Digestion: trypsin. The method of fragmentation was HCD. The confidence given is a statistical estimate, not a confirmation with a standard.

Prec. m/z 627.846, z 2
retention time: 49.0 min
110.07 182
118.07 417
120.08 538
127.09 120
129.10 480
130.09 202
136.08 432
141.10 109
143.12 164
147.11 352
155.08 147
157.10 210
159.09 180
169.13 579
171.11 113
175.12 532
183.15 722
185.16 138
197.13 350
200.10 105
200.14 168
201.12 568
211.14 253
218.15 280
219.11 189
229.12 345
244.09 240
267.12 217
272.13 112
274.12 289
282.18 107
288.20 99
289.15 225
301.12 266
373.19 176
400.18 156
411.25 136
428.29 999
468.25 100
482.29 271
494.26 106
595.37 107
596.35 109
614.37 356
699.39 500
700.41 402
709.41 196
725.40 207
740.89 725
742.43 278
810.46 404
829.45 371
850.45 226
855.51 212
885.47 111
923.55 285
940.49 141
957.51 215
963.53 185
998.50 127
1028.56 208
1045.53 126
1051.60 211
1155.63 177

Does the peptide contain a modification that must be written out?
No, none to report.

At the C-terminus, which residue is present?
Lysine (K).

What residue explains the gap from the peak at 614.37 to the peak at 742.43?
Subtraction gives 128.06, which matches the residue mass of glutamine (Q) (128.06).

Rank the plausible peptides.
VGDQIQWPLAK - 99%

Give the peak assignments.
147.11  y1
218.15  y2
428.29  y4
614.37  y5
742.43  y6
855.51  y7
1155.63  y10
157.10  b2
272.13  b3
400.18  b4
130.09  y1-NH3
200.14  y2-H2O
201.12  y2-NH3
725.40  y6-NH3
129.10  a2
282.18  int PLA
301.12  int GDQ
159.09  W immonium

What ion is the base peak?
The peak at m/z 428.29 belongs to y4, i.e. the last 4 residues (PLAK), charge 1+.

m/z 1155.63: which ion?
The signal at m/z 1155.63 is annotated y10: the last 10 residues (GDQIQWPLAK), charge 1+.

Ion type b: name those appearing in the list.
b2, b3 and b4.